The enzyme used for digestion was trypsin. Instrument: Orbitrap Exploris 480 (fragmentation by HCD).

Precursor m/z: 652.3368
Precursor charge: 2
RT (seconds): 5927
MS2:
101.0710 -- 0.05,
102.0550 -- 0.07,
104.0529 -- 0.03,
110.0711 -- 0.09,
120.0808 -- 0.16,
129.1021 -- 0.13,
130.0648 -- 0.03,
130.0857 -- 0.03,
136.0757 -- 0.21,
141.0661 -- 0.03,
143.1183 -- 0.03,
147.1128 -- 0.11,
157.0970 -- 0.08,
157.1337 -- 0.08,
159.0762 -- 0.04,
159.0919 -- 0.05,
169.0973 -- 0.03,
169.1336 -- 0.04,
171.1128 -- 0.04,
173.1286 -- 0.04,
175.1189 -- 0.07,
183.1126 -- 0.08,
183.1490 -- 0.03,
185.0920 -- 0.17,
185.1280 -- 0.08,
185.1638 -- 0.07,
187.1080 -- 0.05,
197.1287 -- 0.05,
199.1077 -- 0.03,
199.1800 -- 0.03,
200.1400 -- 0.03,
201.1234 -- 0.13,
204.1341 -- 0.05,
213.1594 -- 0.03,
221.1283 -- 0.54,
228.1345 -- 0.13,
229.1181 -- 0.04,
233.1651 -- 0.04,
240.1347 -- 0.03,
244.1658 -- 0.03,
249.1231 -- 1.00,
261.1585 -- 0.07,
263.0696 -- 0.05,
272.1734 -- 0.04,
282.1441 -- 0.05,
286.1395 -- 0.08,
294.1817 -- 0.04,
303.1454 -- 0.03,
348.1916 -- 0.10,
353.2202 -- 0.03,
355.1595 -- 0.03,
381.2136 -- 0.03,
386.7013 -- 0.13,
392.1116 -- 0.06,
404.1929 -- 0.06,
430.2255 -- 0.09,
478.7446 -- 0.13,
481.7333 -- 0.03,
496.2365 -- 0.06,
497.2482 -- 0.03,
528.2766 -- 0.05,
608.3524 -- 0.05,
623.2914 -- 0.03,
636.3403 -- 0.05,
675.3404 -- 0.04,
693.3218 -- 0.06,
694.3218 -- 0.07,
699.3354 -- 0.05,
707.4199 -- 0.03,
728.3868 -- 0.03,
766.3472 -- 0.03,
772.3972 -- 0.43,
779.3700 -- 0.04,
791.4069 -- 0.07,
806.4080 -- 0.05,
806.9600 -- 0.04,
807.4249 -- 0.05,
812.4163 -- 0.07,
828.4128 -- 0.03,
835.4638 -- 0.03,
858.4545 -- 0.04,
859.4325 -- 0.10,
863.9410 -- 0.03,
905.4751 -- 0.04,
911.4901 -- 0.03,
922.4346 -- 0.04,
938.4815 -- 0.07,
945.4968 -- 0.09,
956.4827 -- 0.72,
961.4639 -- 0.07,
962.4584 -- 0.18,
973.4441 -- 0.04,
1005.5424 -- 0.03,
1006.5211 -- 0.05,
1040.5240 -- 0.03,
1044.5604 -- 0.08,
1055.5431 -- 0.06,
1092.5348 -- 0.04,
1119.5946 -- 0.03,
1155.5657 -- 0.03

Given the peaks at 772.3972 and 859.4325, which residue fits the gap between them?
Gap: 87.0353 | Match: serine (S) | Residue mass: 87.0320

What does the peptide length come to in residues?
12 amino acid residues.

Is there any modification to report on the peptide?
Nope.

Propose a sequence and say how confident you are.
TFVPSPGTITHF 0.99

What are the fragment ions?
imm. H 110.07
imm. F 120.08
internal GT-H2O 141.07
internal PS-CO 157.10
internal GT 159.08
internal VP-CO 169.13
internal PS 185.09
internal VP 197.13
a2 221.13
b2 249.12
internal PSP 282.14
y2 303.15
b3 348.19
internal VPSP 381.21
y7++ 386.70
y3 404.19
y9++ 478.74
y10++ 528.28
y6 675.34
y7 772.40
y8 859.43
y9-H2O 938.48
y9 956.48
y10 1055.54